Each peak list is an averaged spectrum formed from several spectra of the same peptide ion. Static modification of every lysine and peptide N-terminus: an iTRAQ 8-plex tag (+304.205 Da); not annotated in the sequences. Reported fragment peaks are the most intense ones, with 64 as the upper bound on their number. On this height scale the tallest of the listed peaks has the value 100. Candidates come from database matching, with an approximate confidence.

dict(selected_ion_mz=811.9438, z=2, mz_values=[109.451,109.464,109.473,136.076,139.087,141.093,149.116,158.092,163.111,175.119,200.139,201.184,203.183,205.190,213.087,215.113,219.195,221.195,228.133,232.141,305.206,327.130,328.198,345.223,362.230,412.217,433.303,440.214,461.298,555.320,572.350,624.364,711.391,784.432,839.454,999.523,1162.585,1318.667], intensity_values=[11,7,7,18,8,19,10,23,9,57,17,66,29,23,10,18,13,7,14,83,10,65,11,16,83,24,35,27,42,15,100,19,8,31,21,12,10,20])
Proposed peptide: GVYSQPDNILGR [99%]
Chemical formula: C64[13C]7H115N20[15N]O22
Residues whose order the peaks leave open: P6-D7, N8-I9
Peak annotations:
ion	m/z
y(1)	175.12
y(2)	232.14
y(3)	345.22
y(5)	572.35
y(7)	784.43
y(9)	999.52
y(10)	1162.59
b(1)	362.23
b(2)	461.30
b(3)	624.36
b(4)	711.39
b(5)	839.45
y(1)-NH3	158.09
y(2)-NH3	215.11
y(3)-NH3	328.20
y(5)-NH3	555.32
a(2)	433.30
int NI-CO	200.14
int PD	213.09
int NI	228.13
int PDN	327.13
int PDNI	440.21
immonium Y	136.08

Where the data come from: The sample comes from Arabidopsis thaliana. These are HCD spectra.